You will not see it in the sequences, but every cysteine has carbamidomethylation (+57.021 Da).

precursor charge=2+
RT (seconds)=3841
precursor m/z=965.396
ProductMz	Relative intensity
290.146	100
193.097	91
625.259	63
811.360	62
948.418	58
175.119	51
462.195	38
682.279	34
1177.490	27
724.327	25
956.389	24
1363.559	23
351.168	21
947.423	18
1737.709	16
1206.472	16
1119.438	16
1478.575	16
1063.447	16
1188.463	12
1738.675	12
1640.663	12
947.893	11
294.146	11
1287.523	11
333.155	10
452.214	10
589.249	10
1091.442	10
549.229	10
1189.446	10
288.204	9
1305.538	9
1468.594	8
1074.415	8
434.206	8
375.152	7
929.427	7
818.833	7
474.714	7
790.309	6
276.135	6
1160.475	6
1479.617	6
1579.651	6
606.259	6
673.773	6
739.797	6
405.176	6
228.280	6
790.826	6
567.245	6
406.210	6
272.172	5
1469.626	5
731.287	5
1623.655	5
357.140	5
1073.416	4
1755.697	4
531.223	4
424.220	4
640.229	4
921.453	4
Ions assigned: nothing assigned
Rank 1: unknown
Observed mass: 1928.777 Da

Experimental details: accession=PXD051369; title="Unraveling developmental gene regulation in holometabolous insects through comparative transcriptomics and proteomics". Taxonomy: Bombyx mori. Sample details: material: whole animal; time: egg, freshly laid (white); stage: egg. Digestion: trypsin. Spectra from Orbitrap Exploris 480, fragmentation method HCD.